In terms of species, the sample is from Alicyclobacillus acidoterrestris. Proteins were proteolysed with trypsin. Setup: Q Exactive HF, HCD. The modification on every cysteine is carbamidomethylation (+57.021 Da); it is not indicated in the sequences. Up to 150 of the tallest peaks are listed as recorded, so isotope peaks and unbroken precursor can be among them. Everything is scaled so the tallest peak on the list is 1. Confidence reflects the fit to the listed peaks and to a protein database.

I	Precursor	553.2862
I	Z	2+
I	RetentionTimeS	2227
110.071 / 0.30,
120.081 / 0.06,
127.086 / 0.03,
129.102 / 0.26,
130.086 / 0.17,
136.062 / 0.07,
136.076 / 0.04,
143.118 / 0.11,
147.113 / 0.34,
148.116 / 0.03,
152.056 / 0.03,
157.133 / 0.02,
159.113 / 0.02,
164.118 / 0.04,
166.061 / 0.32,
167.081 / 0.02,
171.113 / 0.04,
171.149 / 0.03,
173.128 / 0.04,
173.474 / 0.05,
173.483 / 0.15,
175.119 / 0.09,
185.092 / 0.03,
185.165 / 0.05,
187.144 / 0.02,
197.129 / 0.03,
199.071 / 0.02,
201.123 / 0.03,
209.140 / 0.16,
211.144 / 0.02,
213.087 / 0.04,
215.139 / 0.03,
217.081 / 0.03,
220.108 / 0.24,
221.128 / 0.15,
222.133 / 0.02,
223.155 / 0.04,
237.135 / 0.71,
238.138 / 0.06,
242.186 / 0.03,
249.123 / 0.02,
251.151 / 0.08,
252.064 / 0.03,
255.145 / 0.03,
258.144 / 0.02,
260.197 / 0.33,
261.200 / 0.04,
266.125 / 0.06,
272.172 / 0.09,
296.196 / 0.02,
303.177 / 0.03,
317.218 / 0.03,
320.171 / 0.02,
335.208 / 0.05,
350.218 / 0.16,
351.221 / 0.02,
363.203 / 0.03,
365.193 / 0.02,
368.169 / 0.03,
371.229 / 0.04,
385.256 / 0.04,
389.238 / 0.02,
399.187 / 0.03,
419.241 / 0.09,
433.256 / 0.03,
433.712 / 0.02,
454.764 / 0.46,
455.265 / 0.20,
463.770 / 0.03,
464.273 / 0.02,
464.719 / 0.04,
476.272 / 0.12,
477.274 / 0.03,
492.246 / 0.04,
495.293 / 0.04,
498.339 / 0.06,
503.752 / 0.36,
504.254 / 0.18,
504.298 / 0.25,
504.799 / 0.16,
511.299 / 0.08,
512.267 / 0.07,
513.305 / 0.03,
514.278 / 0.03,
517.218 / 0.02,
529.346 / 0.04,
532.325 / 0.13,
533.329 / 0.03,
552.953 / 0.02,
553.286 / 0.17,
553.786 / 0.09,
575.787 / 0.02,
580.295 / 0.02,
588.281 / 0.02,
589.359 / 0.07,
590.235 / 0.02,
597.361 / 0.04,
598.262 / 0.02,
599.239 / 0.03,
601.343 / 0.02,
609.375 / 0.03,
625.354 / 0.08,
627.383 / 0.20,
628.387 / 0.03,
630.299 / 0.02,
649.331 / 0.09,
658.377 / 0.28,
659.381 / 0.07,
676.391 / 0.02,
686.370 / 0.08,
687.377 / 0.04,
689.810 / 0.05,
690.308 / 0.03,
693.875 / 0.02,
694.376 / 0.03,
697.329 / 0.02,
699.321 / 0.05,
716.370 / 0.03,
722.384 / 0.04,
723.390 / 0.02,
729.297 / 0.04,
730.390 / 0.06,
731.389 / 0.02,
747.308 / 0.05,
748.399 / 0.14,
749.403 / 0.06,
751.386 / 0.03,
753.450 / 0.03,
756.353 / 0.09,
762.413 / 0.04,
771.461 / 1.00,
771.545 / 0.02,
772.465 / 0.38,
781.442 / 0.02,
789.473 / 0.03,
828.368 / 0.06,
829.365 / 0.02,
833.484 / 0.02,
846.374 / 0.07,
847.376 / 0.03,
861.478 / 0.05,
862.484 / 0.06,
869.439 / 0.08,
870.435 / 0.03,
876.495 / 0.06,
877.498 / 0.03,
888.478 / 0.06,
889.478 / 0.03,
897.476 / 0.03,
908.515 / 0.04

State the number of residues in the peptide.
Residue count: 9.

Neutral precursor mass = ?
1104.558 Da; that is (m/z − 1.00728) times 2.

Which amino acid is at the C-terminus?
Lysine, written K.

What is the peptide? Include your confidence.
VHIS[+79.9663]ISEIK (prob. 99%)

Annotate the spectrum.
y7-H3PO4	771.461
b2	237.135
y8-H3PO4^2+	454.764
y7-H3PO4 M+1	772.465
y8^2+	503.752
y1	147.113
y2	260.197
immonium H	110.071
y6-H3PO4	658.377
y1-H2O	129.102
prec-H3PO4^2+	504.298
y8-H3PO4^2+ M+1	455.265
y8^2+ M+1	504.254
prec^2+	553.286
y1-NH3	130.086
a2	209.140
b3	350.218
prec-H3PO4^2+ M+1	504.799
b7-H3PO4	748.399
b5-H3PO4	532.325
y4	476.272
prec^2+ M+1	553.786
y6	756.353
b4-H3PO4	419.241
y7	869.439
HI internal	251.151
y6-H3PO4 M+1	659.381
y5	589.359
b7	846.374
b2 M+1	238.138
b7-H3PO4 M+1	749.403
b7-H2O	828.368
b8-H3PO4	861.478
b6-H2O	699.321
y8-H3PO4	908.515
HI-CO internal	223.155
y2 M+1	261.200
IS-CO internal	173.128
y3-H2O	371.229
IS internal	201.123
b5-H3PO4 M+1	533.329
SE internal	217.081
y7 M+1	870.435
y1 M+1	148.116
y2-H2O	242.186
y4 M+1	477.274
b7 M+1	847.376
y3	389.238
b3 M+1	351.221
SE-H2O internal	199.071
b4	517.218
b5	630.299
b7-H2O M+1	829.365

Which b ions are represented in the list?
b2, b3, b4, b5 and b7.